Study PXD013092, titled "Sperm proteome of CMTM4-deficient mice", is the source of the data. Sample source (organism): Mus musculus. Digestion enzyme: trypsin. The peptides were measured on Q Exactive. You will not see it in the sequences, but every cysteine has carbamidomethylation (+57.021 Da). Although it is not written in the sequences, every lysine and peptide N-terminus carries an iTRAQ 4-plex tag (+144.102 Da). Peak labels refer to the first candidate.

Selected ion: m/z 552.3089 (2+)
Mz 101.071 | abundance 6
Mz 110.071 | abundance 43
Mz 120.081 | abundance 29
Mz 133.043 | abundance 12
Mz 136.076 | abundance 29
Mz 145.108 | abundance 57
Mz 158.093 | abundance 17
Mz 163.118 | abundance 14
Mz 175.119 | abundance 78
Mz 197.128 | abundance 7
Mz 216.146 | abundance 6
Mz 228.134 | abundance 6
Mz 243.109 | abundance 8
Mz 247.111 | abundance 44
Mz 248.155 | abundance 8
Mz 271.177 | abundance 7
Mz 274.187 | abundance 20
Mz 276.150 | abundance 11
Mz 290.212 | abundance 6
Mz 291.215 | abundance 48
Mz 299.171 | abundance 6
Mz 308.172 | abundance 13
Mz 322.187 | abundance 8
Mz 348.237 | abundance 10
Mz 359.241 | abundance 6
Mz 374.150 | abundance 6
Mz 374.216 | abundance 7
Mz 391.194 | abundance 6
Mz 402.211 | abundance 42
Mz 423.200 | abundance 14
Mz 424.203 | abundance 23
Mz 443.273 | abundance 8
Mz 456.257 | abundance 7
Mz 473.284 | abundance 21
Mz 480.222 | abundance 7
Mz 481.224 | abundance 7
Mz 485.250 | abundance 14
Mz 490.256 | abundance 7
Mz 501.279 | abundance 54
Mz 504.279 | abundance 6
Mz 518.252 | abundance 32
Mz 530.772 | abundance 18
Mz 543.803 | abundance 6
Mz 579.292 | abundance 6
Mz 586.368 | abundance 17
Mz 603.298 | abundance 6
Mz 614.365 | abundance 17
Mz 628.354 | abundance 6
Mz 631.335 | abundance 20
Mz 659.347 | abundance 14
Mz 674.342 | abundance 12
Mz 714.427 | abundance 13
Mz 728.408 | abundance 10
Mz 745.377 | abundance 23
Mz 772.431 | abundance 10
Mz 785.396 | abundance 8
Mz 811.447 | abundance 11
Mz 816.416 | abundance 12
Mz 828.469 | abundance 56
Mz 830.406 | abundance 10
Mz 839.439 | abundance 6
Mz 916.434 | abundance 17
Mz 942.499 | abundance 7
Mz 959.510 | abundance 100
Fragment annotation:
y1+ 175.12
y3+ 359.24
y4+ 473.28
y5+ 586.37
y6+ 714.43
y7+ 828.47
b1+ 276.15
b3+ 518.25
b4+ 631.34
b5+ 745.38
b6+ 816.42
y1-NH3+ 158.09
y2-NH3+ 271.18
y4-NH3+ 456.26
y7-NH3+ 811.45
a1+ 248.16
a3+ 490.26
int. LNA 299.17
imm. Q 101.07
intact tag 145.11
Putative IDs:
  MNQLNALR	high, 99%
Modified residues: only the fixed ones
Chemical formula: C43[13C]3H82N15[15N]O13S
Calculated mass: 1102.6039 Da
Cleavages seen: 7 of 7
Source protein: Outer dynein arm-docking complex subunit 3 (ODAD3, Q8BSN3)
Location: 157-164
Precursor neutral mass: 1102.603 Da